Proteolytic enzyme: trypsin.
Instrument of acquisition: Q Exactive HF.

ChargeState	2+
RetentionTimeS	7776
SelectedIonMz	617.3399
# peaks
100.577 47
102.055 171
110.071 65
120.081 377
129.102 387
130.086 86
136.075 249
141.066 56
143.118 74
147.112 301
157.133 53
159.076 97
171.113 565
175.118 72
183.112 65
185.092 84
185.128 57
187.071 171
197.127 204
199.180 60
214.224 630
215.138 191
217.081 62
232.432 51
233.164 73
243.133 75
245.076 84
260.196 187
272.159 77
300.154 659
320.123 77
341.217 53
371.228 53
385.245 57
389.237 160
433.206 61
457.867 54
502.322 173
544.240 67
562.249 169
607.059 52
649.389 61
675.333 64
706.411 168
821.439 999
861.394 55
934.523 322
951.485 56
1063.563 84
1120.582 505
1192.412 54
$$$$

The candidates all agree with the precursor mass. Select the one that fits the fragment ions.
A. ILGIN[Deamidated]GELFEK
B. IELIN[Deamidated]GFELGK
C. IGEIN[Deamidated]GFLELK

IGEIN[Deamidated]GFLELK, labeled C. Matched b and y ion counts: 2 for A, 3 for B and 12 for C.

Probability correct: 99%
Peak assignments:
mz,ion
147.112,y1
260.196,y2
389.237,y3
502.322,y4
649.389,y5
706.411,y6
821.439,y7
934.523,y8
1063.563,y9
1120.582,y10
171.113,b2
300.154,b3
129.102,y1-H2O
130.086,y1-NH3
371.228,y3-H2O
143.118,a2
272.159,a3
159.076,internal GE-CO
187.071,internal GE
215.138,internal EI-CO
243.133,internal EI
320.123,internal N[Deamidated]GF
433.206,internal IN[Deamidated]GF
102.055,imm(E)
120.081,imm(F)